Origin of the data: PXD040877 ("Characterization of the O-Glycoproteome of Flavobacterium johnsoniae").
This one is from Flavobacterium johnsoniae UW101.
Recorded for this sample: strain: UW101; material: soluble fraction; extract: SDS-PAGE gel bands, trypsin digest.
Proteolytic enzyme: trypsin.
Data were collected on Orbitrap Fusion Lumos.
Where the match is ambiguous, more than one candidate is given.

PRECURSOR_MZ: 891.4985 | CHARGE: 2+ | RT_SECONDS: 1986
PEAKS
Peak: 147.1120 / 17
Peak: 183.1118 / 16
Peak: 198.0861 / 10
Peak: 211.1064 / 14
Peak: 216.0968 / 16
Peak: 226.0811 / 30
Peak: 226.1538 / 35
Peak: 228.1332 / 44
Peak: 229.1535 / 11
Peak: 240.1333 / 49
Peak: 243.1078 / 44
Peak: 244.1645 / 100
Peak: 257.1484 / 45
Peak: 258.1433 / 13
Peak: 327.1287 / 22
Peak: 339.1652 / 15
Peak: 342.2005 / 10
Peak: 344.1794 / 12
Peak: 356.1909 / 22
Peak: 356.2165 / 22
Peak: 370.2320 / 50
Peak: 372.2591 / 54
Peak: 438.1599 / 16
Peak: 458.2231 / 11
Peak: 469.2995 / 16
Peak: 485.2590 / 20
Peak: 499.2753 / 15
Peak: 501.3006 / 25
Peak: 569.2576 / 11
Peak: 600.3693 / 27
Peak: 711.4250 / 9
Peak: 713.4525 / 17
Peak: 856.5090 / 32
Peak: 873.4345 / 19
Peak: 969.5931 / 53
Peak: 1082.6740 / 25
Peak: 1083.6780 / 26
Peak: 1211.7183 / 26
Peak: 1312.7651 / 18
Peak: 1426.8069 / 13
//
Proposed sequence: LNQNTEIIE[Methyl]LVEKPK, 0.90
Mods: methylation on E9
Monoisotopic mass: 1780.9935 Da
Mass error: -6.2 ppm
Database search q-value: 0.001
From protein: Nucleotidyl transferase (Fjoh_1064, A5FL23)
Protein positions: 146-160
Matched peaks: {"y1": 147.1120, "internal NT-H2O": 198.0861, "b2-NH3": 211.1064, "internal NT": 216.0968, "y2-H2O": 226.1538, "b2": 228.1332, "internal IE[Methyl]-CO": 229.1535, "internal EK-H2O": 240.1333, "internal NQ": 243.1078, "y2": 244.1645, "internal IE[Methyl]": 257.1484, "internal EK": 258.1433, "b3-NH3": 339.1652, "internal LVE": 342.2005, "internal TEI": 344.1794, "b3": 356.1909, "internal EII": 356.2165, "internal IIE[Methyl]": 370.2320, "y3": 372.2591, "internal NTEI": 458.2231, "internal IE[Methyl]LV": 469.2995, "internal E[Methyl]LVE": 485.2590, "internal EIIE[Methyl]": 499.2753, "y4": 501.3006, "y5": 600.3693, "y6": 713.4525, "y7": 856.5090, "y8": 969.5931, "y9": 1082.6740, "y9 M+1": 1083.6780, "y10": 1211.7183, "y11": 1312.7651, "y12": 1426.8069}